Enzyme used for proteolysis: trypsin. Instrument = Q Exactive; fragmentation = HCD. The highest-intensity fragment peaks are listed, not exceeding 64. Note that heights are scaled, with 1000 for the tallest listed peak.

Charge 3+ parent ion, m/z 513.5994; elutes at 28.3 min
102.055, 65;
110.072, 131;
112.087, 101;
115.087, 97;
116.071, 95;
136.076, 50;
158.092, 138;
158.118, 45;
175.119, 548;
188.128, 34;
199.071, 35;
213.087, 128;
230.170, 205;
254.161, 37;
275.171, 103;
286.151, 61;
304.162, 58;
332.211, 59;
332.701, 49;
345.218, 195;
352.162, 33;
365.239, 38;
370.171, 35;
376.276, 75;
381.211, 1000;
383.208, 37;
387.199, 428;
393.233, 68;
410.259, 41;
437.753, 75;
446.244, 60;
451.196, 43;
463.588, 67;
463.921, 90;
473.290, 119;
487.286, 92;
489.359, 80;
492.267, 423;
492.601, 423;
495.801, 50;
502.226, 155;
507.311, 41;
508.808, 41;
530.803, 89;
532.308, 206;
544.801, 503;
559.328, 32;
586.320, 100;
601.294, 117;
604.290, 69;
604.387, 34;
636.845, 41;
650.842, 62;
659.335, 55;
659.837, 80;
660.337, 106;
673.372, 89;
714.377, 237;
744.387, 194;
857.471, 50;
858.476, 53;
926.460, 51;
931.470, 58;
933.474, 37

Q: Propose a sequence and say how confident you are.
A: [+229.1629]-YRPDLVDM[+15.9949]ER, 99%

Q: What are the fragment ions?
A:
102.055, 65 [imm(E)];
110.072, 131 [?];
112.087, 101 [imm(R-NH3)];
115.087, 97 [?];
116.071, 95 [?];
136.076, 50 [imm(Y)];
158.092, 138 [y1-NH3];
158.118, 45 [?];
175.119, 548 [y1];
188.128, 34 [?];
199.071, 35 [?];
213.087, 128 [internal PD];
230.170, 205 [tag ion];
254.161, 37 [internal RP];
275.171, 103 [b2(2+)];
286.151, 61 [y2-H2O];
304.162, 58 [y2];
332.211, 59 [?];
332.701, 49 [?];
345.218, 195 [?];
352.162, 33 [?];
365.239, 38 [a1];
370.171, 35 [?];
376.276, 75 [?];
381.211, 1000 [b4(2+)];
383.208, 37 [?];
387.199, 428 [y3-CH4SO];
393.233, 68 [b1];
410.259, 41 [?];
437.753, 75 [b5(2+)];
446.244, 60 [?];
451.196, 43 [y3];
463.588, 67 [?];
463.921, 90 [?];
473.290, 119 [?];
487.286, 92 [b6(2+)];
489.359, 80 [?];
492.267, 423 [precursor-CH4SO(3+)];
492.601, 423 [precursor-CH4SO(3+) 13C];
495.801, 50 [?];
502.226, 155 [y4-CH4SO];
507.311, 41 [?];
508.808, 41 [?];
530.803, 89 [?];
532.308, 206 [b2-NH3];
544.801, 503 [b7(2+)];
559.328, 32 [?];
586.320, 100 [?];
601.294, 117 [y5-CH4SO];
604.290, 69 [?];
604.387, 34 [?];
636.845, 41 [?];
650.842, 62 [?];
659.335, 55 [?];
659.837, 80 [?];
660.337, 106 [?];
673.372, 89 [?];
714.377, 237 [y6-CH4SO];
744.387, 194 [b4-NH3];
857.471, 50 [b5-NH3];
858.476, 53 [b5-NH3 13C];
926.460, 51 [y8-CH4SO];
931.470, 58 [?];
933.474, 37 [?]

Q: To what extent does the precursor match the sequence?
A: The m/z calculates to 513.5993, so the error is +0.1 ppm.

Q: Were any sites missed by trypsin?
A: No.